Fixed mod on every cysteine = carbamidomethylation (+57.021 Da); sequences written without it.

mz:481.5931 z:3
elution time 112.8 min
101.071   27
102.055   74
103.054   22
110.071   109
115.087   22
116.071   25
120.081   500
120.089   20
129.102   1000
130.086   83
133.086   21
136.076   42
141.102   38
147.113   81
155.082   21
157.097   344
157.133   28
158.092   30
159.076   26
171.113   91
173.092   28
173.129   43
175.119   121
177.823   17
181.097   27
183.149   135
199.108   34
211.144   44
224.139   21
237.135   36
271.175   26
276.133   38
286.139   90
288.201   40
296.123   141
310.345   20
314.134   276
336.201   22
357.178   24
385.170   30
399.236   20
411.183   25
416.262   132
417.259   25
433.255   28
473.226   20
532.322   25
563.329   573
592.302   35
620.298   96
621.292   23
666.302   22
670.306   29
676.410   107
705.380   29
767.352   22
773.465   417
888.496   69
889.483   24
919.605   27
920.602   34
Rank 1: GVEAPTDPLFQIR, 99%
PTMs: none
Molecular formula: C65H103N17O20
Cleavages seen: 10 of 12
Observed mass: 1441.757 Da
Annotated peaks:
y1: 175.119
y2: 288.201
y3: 416.262
y4: 563.329
y5: 676.410
y6: 773.465
y7: 888.496
b2: 157.097
b3: 286.139
b4: 357.178
b7: 670.306
b8: 767.352
y1-NH3: 158.092
y2-NH3: 271.175
y3-NH3: 399.236
a2: 129.102
int. PT-CO: 171.113
int. PT-H2O: 181.097
int. PL-CO: 183.149
int. PT: 199.108
int. PL: 211.144
int. FQ: 276.133
int. PTD-H2O: 296.123
int. PTD: 314.134
int. APTD: 385.170
Imm-Q: 101.071
Imm-E: 102.055
Imm-F: 120.081

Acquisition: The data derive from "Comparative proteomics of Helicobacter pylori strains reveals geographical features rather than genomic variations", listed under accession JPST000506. Experimental condition: organism: Helicobacter pylori. The proteins had been digested by trypsin.